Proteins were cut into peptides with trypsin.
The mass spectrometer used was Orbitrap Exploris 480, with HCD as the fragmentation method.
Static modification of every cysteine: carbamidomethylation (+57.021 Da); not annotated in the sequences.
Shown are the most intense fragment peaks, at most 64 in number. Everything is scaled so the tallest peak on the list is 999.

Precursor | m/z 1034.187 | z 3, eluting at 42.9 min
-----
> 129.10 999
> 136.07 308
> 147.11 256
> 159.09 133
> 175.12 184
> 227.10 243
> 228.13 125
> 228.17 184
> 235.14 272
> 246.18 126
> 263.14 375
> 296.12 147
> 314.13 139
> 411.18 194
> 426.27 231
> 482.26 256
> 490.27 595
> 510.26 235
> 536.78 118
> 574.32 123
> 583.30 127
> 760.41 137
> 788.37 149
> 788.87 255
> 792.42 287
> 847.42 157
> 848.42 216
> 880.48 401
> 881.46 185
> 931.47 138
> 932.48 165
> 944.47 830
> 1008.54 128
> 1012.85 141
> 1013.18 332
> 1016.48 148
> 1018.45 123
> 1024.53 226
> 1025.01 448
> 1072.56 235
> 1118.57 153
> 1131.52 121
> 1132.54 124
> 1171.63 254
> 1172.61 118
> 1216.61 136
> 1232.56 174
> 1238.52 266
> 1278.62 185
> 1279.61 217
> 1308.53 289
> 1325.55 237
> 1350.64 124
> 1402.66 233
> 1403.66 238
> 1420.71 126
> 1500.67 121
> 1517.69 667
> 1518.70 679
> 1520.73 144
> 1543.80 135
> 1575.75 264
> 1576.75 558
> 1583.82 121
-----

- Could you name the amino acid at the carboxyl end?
  K, lysine.

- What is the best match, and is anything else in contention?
  (-17.03)-QLEGVCPNHLTGIDPESVVKPEEVPM(+15.99)VK (confidence 99%)

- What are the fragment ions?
  129.10 -> y1-18, 147.11 -> y1, 228.17 -> y2-18, 246.18 -> y2, 296.12 -> internal-PES-18, 314.13 -> internal-PES, 411.18 -> b4, 426.27 -> y4-64, 482.26 -> a5, 490.27 -> y4, 510.26 -> b5, 536.78 -> y9(2+), 792.42 -> y14(2+), 847.42 -> y7, 880.48 -> y8-64, 944.47 -> y8, 1012.85 -> precursor-64(3+), 1013.18 -> precursor-64(3+)+i, 1018.45 -> b9, 1072.56 -> y9, 1118.57 -> b21-18(2+), 1131.52 -> b10, 1171.63 -> y10, 1232.56 -> b11, 1402.66 -> b13, 1403.66 -> b13+i, 1500.67 -> b14-17, 1517.69 -> b14, 1518.70 -> b14+i, 1583.82 -> y14

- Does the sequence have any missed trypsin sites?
  None present.

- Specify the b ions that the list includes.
  b4, b5, b9, b10, b11, b13 and b14.

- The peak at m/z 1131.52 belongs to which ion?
  The peak at m/z 1131.52 is b10: the first 10 residues (QLEGVCPNHL), charge 1+.